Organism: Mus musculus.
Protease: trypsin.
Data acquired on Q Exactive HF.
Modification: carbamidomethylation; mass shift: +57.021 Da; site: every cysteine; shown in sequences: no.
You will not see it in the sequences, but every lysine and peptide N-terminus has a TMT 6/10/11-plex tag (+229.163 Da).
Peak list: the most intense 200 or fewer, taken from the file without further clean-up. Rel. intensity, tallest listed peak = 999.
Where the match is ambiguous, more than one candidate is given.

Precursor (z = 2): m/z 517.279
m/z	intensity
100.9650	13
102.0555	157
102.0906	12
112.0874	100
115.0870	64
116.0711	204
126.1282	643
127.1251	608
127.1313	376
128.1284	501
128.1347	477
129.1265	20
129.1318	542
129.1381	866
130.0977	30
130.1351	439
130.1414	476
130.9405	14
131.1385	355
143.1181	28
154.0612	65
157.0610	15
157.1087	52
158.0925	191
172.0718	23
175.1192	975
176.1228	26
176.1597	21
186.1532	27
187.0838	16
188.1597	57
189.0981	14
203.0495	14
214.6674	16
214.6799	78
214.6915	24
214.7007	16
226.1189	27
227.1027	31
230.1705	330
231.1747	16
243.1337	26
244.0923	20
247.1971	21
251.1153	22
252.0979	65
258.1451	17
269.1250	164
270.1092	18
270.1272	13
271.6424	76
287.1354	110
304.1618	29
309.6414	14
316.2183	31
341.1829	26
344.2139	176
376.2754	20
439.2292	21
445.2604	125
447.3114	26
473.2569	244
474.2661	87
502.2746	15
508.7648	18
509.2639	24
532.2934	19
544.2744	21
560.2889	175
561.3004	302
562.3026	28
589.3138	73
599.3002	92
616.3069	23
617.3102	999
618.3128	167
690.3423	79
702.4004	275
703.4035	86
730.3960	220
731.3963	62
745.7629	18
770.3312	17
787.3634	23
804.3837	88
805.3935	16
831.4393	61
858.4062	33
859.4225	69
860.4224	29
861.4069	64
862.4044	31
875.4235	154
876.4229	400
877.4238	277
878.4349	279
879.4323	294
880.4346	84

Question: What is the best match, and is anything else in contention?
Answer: NESGIER
Posterior probability: 99%
Also possible: none close

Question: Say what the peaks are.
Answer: imm(E) = 102.0555, imm(R-NH3) = 112.0874, tag reporter = 126.1282, tag reporter = 127.1251, tag reporter = 127.1313, tag reporter = 128.1284, tag reporter = 128.1347, tag reporter = 129.1265, tag reporter = 129.1318, tag reporter = 129.1381, tag reporter = 130.1351, tag reporter = 130.1414, tag reporter = 131.1385, y1-H2O = 157.1087, y1-NH3 = 158.0925, y1 = 175.1192, y1+i = 176.1228, tag ion = 230.1705, tag ion+i = 231.1747, internal IE = 243.1337, internal SGI = 258.1451, y2-NH3 = 287.1354, y2 = 304.1618, a1 = 316.2183, b1 = 344.2139, a2 = 445.2604, b2 = 473.2569, y4 = 474.2661, precursor-NH3²⁺ = 508.7648, a3 = 532.2934, y5-NH3 = 544.2744, b3 = 560.2889, y5 = 561.3004, y5+i = 562.3026, a4 = 589.3138, b4-H2O = 599.3002, b4 = 617.3102, b4+i = 618.3128, y6 = 690.3423, a5 = 702.4004, a5+i = 703.4035, b5 = 730.3960, b5+i = 731.3963